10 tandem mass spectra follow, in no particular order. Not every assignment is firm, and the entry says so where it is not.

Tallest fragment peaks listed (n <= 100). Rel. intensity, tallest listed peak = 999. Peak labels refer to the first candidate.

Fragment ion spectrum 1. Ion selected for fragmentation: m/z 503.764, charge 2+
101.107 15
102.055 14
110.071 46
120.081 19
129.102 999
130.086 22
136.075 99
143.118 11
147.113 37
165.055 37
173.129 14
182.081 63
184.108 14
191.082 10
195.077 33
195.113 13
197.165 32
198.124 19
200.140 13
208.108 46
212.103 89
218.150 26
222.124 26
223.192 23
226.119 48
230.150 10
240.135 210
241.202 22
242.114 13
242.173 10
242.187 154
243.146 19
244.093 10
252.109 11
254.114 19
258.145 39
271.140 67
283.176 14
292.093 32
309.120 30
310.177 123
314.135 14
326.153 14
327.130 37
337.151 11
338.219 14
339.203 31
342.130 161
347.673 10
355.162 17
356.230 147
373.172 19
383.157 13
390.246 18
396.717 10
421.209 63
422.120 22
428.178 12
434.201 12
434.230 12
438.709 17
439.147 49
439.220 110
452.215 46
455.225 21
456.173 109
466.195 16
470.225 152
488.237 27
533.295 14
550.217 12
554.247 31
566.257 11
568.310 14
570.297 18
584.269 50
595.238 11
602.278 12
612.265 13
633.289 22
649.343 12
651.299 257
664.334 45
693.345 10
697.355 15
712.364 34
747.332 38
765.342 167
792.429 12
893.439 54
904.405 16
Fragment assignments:
* 182.081 = y1
* 310.177 = y2
* 439.220 = y3
* 554.247 = y4
* 651.299 = y5
* 326.153 = y5 2+
* 765.342 = y6
* 893.439 = y7
* 242.187 = b2
* 356.230 = b3
* 568.310 = b5
* 697.355 = b6
* 421.209 = y3-H2O
* 633.289 = y5-H2O
* 747.332 = y6-H2O
* 438.709 = y7-NH3 2+
* 338.219 = b3-H2O
* 339.203 = b3-NH3
* 327.130 = internal NPD
* 342.130 = internal PDE
* 355.162 = internal DEK-H2O
* 373.172 = internal DEK
* 455.225 = internal KNPD
* 456.173 = internal NPDE
* 470.225 = internal PDEK
* 101.107 = imm. K
* 102.055 = imm. E
* 136.075 = imm. Y
Candidate: LKNPDEKY
Estimated confidence: probable, 90%
Matched intensity: 43%
Order taken from the database: none

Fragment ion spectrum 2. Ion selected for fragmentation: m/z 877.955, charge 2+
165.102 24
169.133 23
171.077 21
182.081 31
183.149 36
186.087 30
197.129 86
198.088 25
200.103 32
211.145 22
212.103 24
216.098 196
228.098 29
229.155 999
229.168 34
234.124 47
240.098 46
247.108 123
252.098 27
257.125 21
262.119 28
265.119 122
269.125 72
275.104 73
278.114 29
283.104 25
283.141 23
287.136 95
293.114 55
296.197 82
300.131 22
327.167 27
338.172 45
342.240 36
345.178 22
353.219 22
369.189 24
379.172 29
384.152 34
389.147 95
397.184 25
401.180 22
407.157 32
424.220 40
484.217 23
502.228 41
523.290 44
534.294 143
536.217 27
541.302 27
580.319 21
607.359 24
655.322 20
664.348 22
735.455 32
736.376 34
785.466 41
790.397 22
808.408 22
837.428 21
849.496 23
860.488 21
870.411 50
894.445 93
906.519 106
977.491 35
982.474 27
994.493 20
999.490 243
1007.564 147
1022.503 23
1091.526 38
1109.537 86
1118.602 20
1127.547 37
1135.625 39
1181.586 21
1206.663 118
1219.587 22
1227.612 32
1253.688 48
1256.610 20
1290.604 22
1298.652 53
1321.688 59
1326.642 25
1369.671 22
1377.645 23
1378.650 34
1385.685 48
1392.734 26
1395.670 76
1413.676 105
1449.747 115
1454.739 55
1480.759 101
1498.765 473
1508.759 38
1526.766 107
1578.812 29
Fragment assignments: none made
Candidate: unknown

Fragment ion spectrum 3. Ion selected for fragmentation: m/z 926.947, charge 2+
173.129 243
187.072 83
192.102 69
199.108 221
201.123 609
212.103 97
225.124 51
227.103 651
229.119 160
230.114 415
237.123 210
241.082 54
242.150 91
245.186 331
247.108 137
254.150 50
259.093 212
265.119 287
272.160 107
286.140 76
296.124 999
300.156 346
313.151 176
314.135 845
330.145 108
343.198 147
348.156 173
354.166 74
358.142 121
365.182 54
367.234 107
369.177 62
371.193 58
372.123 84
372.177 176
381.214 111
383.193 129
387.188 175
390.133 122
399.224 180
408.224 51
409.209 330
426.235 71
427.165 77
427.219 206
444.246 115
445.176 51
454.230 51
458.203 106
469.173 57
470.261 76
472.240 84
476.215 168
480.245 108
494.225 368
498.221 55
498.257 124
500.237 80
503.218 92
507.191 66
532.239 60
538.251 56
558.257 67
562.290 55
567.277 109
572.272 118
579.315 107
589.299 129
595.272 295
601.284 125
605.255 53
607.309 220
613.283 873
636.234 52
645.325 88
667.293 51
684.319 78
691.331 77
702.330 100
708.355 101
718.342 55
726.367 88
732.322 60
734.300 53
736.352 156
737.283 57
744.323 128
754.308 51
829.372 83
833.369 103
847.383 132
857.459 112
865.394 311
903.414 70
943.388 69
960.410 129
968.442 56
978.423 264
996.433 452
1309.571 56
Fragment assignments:
* 245.186 = y2
* 857.459 = y8
* 265.119 = b2
* 494.225 = b4
* 607.309 = b5
* 736.352 = b6
* 865.394 = b7
* 996.433 = b8
* 1309.571 = b11
* 247.108 = b2-H2O
* 348.156 = b3-H2O
* 476.215 = b4-H2O
* 589.299 = b5-H2O
* 718.342 = b6-H2O
* 847.383 = b7-H2O
* 978.423 = b8-H2O
* 237.123 = a2
* 579.315 = a5
* 708.355 = a6
* 968.442 = a8
* 254.150 = internal SIA-H2O
* 272.160 = internal SIA
* 296.124 = internal PES-H2O
* 300.156 = internal IAD
* 314.135 = internal PES
* 343.198 = internal TQI
* 354.166 = internal IEE-H2O
* 358.142 = internal EMP
* 371.193 = internal QIE
* 372.123 = internal EEM-H2O
* 372.177 = internal IEE
* 387.188 = internal SIAD
* 390.133 = internal EEM
* 427.219 = internal PESI
* 444.246 = internal TTQI
* 445.176 = internal MPES
* 472.240 = internal TQIE
* 498.257 = internal PESIA
* 500.237 = internal QIEE
* 503.218 = internal IEEM
* 613.283 = internal PESIAD
Candidate: YTTQIEEMPESIADLI
Estimated confidence: confident, 99%
Matched intensity: 55%
Protein match: Eukaryotic initiation factor 4A (inf-1, P27639)
Residues: 387-402
Order taken from the database: Y1-T2, T3-Q4, P9-S11, I12-D14

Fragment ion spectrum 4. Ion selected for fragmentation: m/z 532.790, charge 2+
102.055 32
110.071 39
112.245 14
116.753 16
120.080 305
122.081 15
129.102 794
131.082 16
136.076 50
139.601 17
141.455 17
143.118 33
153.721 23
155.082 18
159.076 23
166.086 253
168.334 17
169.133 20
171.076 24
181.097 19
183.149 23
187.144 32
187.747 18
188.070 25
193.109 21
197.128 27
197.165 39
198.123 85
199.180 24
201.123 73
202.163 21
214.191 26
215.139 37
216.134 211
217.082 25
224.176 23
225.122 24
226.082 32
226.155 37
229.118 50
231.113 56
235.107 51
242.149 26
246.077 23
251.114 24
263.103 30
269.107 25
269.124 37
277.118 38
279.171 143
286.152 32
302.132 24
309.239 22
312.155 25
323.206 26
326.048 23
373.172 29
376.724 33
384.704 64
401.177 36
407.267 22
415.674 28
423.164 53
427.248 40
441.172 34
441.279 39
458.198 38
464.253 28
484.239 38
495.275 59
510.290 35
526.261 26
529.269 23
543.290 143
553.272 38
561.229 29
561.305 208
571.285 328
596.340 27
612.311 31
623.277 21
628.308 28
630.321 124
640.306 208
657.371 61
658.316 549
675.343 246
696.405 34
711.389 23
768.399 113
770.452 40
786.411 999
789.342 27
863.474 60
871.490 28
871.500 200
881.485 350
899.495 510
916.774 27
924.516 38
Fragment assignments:
* 166.086 = y1
* 279.171 = y2
* 407.267 = y3
* 286.152 = b2
* 401.177 = b3
* 458.198 = b4
* 571.285 = b5
* 658.316 = b6
* 786.411 = b7
* 899.495 = b8
* 269.124 = b2-NH3
* 441.172 = b4-NH3
* 553.272 = b5-H2O
* 640.306 = b6-H2O
* 768.399 = b7-H2O
* 384.704 = b7-H2O 2+
* 881.485 = b8-H2O
* 102.055 = a1
* 543.290 = a5
* 630.321 = a6
* 871.500 = a8
* 198.123 = internal SK-H2O
* 201.123 = internal LS
* 216.134 = internal SK
* 373.172 = internal DGLS
* 120.080 = imm. F
Candidate: ERDGLSKIF
Estimated confidence: probable, 90%
Matched intensity: 60%
Order taken from the database: E1-R2

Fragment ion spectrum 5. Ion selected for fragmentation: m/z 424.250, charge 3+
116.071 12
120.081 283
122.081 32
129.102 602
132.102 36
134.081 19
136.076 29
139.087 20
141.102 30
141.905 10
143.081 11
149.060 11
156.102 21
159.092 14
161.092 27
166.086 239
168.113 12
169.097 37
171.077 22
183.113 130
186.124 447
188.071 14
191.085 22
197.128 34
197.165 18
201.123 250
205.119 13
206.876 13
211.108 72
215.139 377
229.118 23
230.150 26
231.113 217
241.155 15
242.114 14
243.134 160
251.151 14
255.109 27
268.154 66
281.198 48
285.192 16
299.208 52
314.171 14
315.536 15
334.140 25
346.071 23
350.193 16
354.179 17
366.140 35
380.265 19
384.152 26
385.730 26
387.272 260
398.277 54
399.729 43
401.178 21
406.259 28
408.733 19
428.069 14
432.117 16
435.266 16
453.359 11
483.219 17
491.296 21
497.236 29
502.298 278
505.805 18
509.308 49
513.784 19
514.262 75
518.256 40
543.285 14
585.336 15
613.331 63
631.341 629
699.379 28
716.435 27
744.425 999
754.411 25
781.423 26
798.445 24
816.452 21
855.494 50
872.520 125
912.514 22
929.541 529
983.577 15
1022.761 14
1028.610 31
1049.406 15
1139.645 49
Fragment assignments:
* 132.102 = y1
* 387.272 = y3
* 502.298 = y4
* 631.341 = y5
* 744.425 = y6
* 872.520 = y7
* 929.541 = y8
* 1028.610 = y9
* 243.134 = b2
* 1139.645 = b10
* 613.331 = y5-H2O
* 855.494 = y7-NH3
* 912.514 = y8-NH3
* 505.805 = y9-H2O 2+
* 509.308 = b5-H2O
* 215.139 = a2
* 186.124 = internal GK
* 201.123 = internal EV-CO
* 211.108 = internal EV-H2O
* 229.118 = internal EV
* 285.192 = internal VGK
* 299.208 = internal GKL
* 398.277 = internal VGKL
* 401.178 = internal EDR
* 514.262 = internal LEDR
Candidate: LEVGKLEDRVL
Estimated confidence: confident, 99%
Matched intensity: 62%
Protein match: Tetratricopeptide SHNi-TPR domain-containing protein (nasp-2, O17687)
Residues: 190-200
Order taken from the database: L1-E2, R9-V10

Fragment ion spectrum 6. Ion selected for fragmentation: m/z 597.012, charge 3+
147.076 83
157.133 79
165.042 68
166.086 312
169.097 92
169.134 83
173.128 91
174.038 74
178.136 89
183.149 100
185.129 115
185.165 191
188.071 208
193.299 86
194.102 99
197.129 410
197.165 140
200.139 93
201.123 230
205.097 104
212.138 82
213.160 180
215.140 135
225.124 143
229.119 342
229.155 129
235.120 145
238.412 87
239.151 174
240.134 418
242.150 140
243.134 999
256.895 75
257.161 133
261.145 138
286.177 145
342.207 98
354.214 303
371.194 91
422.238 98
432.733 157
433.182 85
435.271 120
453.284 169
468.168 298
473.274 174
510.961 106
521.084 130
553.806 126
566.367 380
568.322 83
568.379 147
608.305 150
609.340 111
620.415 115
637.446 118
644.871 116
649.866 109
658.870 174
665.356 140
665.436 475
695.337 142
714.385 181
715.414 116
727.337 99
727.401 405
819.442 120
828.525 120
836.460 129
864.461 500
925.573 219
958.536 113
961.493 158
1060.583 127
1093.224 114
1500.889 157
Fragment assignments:
* 261.145 = y2
* 828.525 = y8
* 925.573 = y9
* 257.161 = b2
* 727.401 = b6
* 864.461 = b7
* 432.733 = b7 2+
* 609.340 = b11 2+
* 658.870 = b12 2+
* 715.414 = b13 2+
* 243.134 = y2-H2O
* 342.207 = y3-H2O
* 239.151 = b2-H2O
* 240.134 = b2-NH3
* 649.866 = b12-H2O 2+
* 836.460 = a7
* 354.214 = internal PAGK
* 371.194 = internal QLE
* 453.284 = internal PAGKV
* 566.367 = internal PAGKVL
Candidate: KQLEVEHPAGKVLVEL
Estimated confidence: confident, 99%
Matched intensity: 38%
Protein match: T-complex protein 1 subunit alpha (cct-1, P41988)
Residues: 67-82
Order taken from the database: K1-Q2, L3-E6, A9-K11, E15-L16

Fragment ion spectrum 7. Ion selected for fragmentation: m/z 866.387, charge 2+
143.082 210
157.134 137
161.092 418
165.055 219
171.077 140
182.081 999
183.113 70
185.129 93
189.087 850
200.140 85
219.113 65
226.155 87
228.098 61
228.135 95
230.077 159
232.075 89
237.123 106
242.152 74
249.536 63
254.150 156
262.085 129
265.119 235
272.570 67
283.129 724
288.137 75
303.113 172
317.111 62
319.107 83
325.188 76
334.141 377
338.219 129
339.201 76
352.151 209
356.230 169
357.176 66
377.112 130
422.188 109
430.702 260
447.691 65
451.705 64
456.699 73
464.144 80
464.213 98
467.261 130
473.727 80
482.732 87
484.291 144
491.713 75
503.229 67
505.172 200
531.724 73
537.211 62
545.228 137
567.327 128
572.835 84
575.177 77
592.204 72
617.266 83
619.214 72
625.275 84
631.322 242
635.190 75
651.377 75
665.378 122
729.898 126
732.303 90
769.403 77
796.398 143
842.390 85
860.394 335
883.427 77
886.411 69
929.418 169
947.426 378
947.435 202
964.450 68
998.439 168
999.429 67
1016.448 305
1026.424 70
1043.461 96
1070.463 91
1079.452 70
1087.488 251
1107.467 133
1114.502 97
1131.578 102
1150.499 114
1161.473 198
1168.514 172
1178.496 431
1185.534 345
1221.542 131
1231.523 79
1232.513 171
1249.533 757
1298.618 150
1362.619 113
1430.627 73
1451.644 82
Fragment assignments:
* 182.081 = y1
* 283.129 = y2
* 356.230 = b3
* 484.291 = b4
* 631.322 = b5
* 860.394 = b7
* 430.702 = b7 2+
* 947.426 = b8
* 1107.467 = b9
* 1178.496 = b10
* 1249.533 = b11
* 625.275 = b11 2+
* 1362.619 = b12
* 265.119 = y2-H2O
* 352.151 = y3-H2O
* 338.219 = b3-H2O
* 339.201 = b3-NH3
* 467.261 = b4-NH3
* 567.327 = b5-CH4SO
* 796.398 = b7-CH4SO
* 842.390 = b7-H2O
* 422.188 = b7-NH3 2+
* 883.427 = b8-CH4SO
* 929.418 = b8-H2O
* 1043.461 = b9-CH4SO
* 545.228 = b9-H2O 2+
* 1114.502 = b10-CH4SO
* 1161.473 = b10-NH3
* 1185.534 = b11-CH4SO
* 1231.523 = b11-H2O
* 1232.513 = b11-NH3
* 1298.618 = b12-CH4SO
* 1150.499 = a10
* 1221.542 = a11
* 143.082 = internal AA
* 157.134 = internal AI-CO
* 161.092 = internal ST-CO
* 171.077 = internal ST-H2O
* 185.129 = internal AI
* 189.087 = internal ST
* 200.140 = internal NL-CO
* 228.135 = internal NL
* 230.077 = internal ND
* 232.075 = internal C(+57.02)A
* 242.152 = internal LQ
* 262.085 = internal M(+15.99)N
* 303.113 = internal C(+57.02)AA
* 317.111 = internal NDS
* 319.107 = internal SC(+57.02)A
* 377.112 = internal M(+15.99)ND
* 464.144 = internal M(+15.99)NDS
* 503.229 = internal NLQM(+15.99)
* 505.172 = internal QM(+15.99)ND
Candidate: KNLQM(+15.99)NDSC(+57.02)AAISTY
Estimated confidence: confident, 99%
Matched intensity: 69%
Protein match: HMG box domain-containing protein (penr-1, O16487)
Residues: 135-149
Order taken from the database: K1-L3, N6-D7

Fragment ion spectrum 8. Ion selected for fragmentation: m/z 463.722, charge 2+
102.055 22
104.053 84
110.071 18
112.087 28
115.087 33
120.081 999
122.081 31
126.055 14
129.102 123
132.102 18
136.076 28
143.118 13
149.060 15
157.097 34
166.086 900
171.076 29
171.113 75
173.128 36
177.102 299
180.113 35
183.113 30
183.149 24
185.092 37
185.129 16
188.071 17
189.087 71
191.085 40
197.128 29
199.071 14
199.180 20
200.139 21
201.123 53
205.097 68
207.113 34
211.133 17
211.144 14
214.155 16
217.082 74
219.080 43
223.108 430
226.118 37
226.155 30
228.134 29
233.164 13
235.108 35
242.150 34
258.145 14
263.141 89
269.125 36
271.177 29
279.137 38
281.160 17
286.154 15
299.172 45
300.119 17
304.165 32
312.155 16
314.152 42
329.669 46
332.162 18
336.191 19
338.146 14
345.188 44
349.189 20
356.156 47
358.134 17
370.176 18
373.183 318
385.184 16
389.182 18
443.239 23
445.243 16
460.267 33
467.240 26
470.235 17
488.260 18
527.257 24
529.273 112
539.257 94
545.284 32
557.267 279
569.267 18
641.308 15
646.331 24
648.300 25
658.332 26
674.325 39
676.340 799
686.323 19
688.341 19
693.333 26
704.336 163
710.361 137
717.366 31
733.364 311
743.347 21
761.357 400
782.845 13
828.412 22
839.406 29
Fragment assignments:
* 166.086 = y1
* 223.108 = y2
* 370.176 = y3
* 710.361 = y6
* 839.406 = y7
* 217.082 = b2
* 373.183 = b3
* 470.235 = b4
* 557.267 = b5
* 279.137 = b5 2+
* 704.336 = b6
* 761.357 = b7
* 205.097 = y2-H2O
* 693.333 = y6-NH3
* 199.071 = b2-H2O
* 356.156 = b3-NH3
* 539.257 = b5-H2O
* 686.323 = b6-H2O
* 743.347 = b7-H2O
* 189.087 = a2
* 345.188 = a3
* 529.273 = a5
* 676.340 = a6
* 733.364 = a7
* 157.097 = internal PS-CO
* 185.092 = internal PS
* 207.113 = internal SF-CO
* 235.108 = internal SF
* 286.154 = internal ER
* 314.152 = internal PSF-H2O
* 332.162 = internal PSF
* 389.182 = internal PSFG
* 488.260 = internal RPSF
* 102.055 = imm. E
* 112.087 = imm. R-NH3
* 120.081 = imm. F
Candidate: SERPSFGF
Estimated confidence: confident, 98%
Matched intensity: 73%
Protein match: CID domain-containing protein (tag-65, G5ED97)
Residues: 588-595
Order taken from the database: none

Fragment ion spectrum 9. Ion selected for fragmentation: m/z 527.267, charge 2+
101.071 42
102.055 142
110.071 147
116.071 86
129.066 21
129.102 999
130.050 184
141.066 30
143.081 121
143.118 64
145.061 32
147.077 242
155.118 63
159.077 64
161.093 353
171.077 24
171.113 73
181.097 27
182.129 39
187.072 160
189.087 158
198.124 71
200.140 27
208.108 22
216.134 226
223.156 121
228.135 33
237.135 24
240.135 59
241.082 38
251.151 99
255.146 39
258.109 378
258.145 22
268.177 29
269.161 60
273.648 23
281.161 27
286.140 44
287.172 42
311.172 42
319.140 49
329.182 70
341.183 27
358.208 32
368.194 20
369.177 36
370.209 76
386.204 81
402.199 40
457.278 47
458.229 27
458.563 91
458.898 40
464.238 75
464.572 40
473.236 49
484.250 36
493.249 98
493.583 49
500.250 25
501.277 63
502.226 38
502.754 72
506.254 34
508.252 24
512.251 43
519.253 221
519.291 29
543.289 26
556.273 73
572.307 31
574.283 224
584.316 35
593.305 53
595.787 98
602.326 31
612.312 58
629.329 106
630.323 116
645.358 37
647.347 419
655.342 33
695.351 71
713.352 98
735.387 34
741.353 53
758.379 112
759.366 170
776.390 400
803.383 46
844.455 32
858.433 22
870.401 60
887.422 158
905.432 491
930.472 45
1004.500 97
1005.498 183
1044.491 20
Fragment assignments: none made
Candidate: unknown

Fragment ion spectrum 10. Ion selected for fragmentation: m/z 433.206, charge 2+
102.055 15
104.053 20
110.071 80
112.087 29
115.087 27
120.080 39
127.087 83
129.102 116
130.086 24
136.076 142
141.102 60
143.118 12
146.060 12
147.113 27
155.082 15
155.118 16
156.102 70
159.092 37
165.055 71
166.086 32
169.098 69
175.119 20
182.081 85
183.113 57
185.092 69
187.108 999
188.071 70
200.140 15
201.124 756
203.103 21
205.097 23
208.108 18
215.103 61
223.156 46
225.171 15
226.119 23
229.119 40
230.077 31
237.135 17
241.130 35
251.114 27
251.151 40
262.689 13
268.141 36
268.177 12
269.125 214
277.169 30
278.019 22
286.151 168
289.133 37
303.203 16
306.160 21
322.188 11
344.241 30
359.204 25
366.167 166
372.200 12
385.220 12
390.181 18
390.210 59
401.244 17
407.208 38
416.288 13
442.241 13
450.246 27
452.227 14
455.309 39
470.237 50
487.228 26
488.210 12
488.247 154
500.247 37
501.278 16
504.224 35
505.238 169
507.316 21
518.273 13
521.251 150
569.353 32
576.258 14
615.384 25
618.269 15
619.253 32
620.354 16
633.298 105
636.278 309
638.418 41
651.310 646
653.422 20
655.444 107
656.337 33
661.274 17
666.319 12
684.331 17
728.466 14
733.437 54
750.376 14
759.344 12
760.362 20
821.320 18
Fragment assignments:
* 182.081 = y1
* 366.167 = y3
* 651.310 = y5
* 750.376 = y6
* 215.103 = b2
* 500.247 = b4
* 684.331 = b6
* 505.238 = y4-NH3
* 633.298 = y5-H2O
* 666.319 = b6-H2O
* 187.108 = a2
* 656.337 = a6
* 385.220 = internal VER
* 470.237 = internal ERPS
* 102.055 = imm. E
* 112.087 = imm. R-NH3
* 136.076 = imm. Y
Candidate: DVERPSY
Estimated confidence: possible, 50%

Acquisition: The sample material stems from Caenorhabditis elegans. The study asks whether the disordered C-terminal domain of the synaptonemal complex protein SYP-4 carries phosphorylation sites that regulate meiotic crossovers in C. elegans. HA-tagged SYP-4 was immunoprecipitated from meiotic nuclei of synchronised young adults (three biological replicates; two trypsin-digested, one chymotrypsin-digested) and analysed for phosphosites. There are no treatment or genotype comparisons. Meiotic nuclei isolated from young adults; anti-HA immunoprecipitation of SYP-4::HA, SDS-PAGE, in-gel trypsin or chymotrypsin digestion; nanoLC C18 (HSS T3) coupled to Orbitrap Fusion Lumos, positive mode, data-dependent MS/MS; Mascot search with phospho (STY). Digestion protease: chymotrypsin.